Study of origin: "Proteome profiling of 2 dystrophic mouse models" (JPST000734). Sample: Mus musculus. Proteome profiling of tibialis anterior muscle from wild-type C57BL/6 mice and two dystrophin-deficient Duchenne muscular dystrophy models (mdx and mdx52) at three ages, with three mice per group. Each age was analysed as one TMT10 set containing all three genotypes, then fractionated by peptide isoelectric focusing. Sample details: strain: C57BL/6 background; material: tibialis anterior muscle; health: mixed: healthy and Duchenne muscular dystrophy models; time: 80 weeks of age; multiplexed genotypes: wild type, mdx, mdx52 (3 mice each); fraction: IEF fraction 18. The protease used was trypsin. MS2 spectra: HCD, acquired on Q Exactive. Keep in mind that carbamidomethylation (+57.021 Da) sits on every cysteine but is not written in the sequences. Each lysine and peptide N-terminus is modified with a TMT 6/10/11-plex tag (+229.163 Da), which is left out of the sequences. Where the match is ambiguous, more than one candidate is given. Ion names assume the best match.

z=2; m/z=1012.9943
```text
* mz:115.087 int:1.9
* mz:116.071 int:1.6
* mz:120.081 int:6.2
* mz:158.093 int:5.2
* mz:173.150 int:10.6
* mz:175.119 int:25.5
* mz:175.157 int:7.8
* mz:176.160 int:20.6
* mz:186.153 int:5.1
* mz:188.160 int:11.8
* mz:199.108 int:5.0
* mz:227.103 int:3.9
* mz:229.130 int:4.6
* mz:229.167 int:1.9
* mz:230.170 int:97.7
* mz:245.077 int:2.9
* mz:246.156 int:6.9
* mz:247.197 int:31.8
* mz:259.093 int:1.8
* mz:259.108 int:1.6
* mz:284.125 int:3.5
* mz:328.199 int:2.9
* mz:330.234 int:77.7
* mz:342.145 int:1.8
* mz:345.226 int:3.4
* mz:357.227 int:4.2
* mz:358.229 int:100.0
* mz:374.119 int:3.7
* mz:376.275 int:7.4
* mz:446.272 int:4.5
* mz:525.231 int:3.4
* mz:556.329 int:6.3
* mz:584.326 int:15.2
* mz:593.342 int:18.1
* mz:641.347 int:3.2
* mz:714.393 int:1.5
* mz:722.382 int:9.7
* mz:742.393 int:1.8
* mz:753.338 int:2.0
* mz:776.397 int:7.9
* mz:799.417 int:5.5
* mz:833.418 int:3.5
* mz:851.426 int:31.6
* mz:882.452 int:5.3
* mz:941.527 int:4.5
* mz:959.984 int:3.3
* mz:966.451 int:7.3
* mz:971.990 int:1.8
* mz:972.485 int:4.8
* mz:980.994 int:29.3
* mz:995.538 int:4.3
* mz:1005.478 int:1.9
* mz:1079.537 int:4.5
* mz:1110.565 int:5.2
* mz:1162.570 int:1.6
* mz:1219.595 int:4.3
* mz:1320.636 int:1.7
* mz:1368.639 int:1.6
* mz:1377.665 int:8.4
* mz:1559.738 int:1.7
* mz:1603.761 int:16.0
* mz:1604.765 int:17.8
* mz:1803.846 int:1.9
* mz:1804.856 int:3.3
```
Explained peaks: y1 at 175.12; y2 at 246.16; y3 at 345.23; y4 at 446.27; y5 at 593.34; y6 at 722.38; y7 at 851.43; y8 at 966.45; y9 at 1079.54; b1 at 358.23; b3 at 584.33; b4 at 641.35; b5 at 742.39; b6 at 799.42; y1-NH3 at 158.09; y2-NH3 at 229.13; y3-NH3 at 328.20; y7-H2O at 833.42; y10-CH4SO at 1162.57; y11-CH4SO at 1219.60; y12-CH4SO at 1320.64; y13-CH4SO at 1377.67; y15-CH4SO at 1603.76; b7-CH4SO at 882.45; b8-CH4SO at 995.54; b9-CH4SO at 1110.57; a1 at 330.23; a3 at 556.33; precursor-CH4SO++ at 980.99; PE-CO internal at 199.11; PE internal at 227.10; DE internal at 245.08; EE internal at 259.09; PEG internal at 284.13; DEE internal at 374.12; F immonium at 120.08; tag ion at 230.17; y15-CH4SO M+1 at 1604.77
First choice: QPEGTGM(ox)IDEEFTVAR
Confidence: 99%
Mods: oxidation on M7
Calculated monoisotopic mass: 2023.9724 Da
Precursor error: +0.8 ppm
Explained intensity: 79%
Backbone bonds with an ion: 14 of 15
Organism: Mus musculus
Order not fixed by the main ion series: P2-E3